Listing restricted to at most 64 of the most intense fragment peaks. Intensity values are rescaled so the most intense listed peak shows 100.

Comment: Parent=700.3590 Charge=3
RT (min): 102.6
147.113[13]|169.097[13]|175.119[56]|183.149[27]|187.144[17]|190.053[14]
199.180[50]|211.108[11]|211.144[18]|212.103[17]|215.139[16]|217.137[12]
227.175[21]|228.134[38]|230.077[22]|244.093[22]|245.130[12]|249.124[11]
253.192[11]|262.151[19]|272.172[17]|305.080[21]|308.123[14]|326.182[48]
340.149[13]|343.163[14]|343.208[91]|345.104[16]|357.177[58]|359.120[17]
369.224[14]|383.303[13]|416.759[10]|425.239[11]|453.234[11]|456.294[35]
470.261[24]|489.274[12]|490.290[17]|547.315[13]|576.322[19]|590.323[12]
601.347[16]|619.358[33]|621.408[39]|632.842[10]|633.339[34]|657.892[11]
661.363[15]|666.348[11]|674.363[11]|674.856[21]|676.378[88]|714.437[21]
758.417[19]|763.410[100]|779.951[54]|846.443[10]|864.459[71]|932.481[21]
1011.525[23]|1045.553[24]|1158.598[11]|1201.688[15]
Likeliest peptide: INELLNDEFFTSGYIPAR [90%]
PTMs: none; Formula: C96H143N23O30; Calculated mass: 2098.0371 Da; Precursor mass error: +8.6 ppm; Explained intensity: 60%; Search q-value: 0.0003; Protein match: Serine/threonine-protein kinase PLK1 (PLK1, P53350); Taxon: Homo sapiens; Precursor neutral mass: 2098.055 Da; Residues whose order the peaks leave open: I1-N2, L5-E8, P16-A17
Assignments: [(169.097, "internal PA"), (175.119, "y1"), (183.149, "internal IP-CO"), (199.180, "internal LL-CO"), (211.108, "b2-NH3"), (211.144, "internal IP"), (227.175, "internal LL"), (228.134, "b2"), (230.077, "internal ND"), (244.093, "internal NE"), (249.124, "internal FT"), (308.123, "internal SGY"), (326.182, "y3-NH3"), (340.149, "b3-NH3"), (343.163, "internal LND"), (343.208, "y3"), (357.177, "b3"), (359.120, "internal NDE"), (453.234, "b4-NH3"), (456.294, "y4"), (470.261, "b4"), (619.358, "y5"), (676.378, "y6"), (763.410, "y7"), (846.443, "y8-H2O"), (864.459, "y8"), (1011.525, "y9"), (1158.598, "y10")]

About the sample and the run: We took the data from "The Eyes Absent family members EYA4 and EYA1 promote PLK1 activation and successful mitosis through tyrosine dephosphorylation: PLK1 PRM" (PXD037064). Organism(s): Homo sapiens. Conditions of this sample: strain: HEK293T; material: immunopurified Myc-PLK1 from cells; genotype: Myc-PLK1 overexpression; treatment: benzarone; dose: 10 uM; time: 2 h. Cleavage enzyme: trypsin. Fragmentation was carried out by HCD, with Q Exactive as the instrument.